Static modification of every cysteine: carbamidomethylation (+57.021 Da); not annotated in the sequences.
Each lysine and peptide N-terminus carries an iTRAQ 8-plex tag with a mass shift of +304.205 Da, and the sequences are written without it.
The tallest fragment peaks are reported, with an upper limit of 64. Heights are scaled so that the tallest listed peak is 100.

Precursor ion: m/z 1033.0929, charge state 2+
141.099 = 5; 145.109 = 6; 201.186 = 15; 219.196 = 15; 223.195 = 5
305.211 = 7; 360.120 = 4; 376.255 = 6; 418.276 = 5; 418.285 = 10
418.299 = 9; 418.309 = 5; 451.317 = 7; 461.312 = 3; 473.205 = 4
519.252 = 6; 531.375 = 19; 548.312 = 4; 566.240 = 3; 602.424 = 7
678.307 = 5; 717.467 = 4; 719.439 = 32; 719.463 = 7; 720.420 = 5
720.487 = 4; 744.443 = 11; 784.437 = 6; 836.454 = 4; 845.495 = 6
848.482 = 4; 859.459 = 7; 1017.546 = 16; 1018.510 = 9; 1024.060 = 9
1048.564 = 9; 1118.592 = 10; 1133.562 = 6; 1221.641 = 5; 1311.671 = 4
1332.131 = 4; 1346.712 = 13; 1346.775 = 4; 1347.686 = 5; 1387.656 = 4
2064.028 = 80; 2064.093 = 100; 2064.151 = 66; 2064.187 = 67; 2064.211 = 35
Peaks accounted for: 305.211 = cleaved tag, 418.299 = b1, 451.317 = y1, 531.375 = b2, 602.424 = b3, 719.439 = y4, 845.495 = b5, 848.482 = y5, 1017.546 = b7, 1024.060 = prec-18^2, 1118.592 = b8, 1346.712 = b10
Match: LLANEGDTVEPGNK
Probability: 99%
Lower-ranked matches: none in contention
PTMs: only the fixed ones; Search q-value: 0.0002; Observed mass: 2064.171 Da

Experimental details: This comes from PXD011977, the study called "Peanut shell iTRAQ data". Sample organism: Arachis hypogaea. Recorded for this sample: run type: fraction series; material: shell; extract: high-pH reversed-phase peptide fraction; itraq channels: mixed treatment conditions. The protein sample was treated with trypsin for digestion. The instrument was TripleTOF 5600.